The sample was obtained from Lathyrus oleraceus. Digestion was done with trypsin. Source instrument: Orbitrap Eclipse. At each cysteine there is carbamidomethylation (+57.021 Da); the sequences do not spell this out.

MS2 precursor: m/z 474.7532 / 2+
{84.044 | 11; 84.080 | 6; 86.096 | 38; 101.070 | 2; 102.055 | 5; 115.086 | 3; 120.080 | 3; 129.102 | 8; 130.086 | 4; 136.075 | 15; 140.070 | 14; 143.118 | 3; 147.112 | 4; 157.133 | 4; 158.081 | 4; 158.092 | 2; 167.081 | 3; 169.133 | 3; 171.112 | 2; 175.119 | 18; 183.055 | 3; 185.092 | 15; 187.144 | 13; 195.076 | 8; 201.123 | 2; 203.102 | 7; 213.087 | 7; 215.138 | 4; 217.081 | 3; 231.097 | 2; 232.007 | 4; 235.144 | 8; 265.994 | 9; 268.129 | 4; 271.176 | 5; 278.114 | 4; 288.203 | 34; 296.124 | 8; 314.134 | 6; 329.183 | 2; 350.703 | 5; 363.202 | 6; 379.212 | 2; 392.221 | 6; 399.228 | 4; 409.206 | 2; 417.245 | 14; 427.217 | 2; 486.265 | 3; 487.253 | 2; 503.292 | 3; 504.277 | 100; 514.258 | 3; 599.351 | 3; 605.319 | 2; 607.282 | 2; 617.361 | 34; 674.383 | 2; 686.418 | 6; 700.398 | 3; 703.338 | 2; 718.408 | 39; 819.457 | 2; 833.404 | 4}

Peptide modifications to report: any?
No modification to report.

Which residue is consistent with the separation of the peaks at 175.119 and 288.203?
The separation is 113.084, consistent with leucine or isoleucine (L/I) at residue mass 113.084.

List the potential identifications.
ETTLSELR (0.99)

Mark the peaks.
{"84.044": "imm(E-H2O)", "86.096": "imm(L/I)", "102.055": "a1", "158.092": "y1-NH3", "175.119": "y1", "187.144": "internal-TL-CO", "201.123": "internal-LS", "203.102": "a2", "213.087": "b2-H2O", "215.138": "internal-TL", "217.081": "internal-SE", "231.097": "b2", "271.176": "y2-NH3", "288.203": "y2", "314.134": "b3-H2O", "350.703": "y6-H2O(2+)", "417.245": "y3", "427.217": "b4-H2O", "486.265": "y4-H2O", "487.253": "y4-NH3", "504.277": "y4", "599.351": "y5-H2O", "617.361": "y5", "700.398": "y6-H2O", "718.408": "y6", "819.457": "y7"}

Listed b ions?
b2.

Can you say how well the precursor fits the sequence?
The theoretical m/z is 474.7535, which gives an error of -0.6 ppm.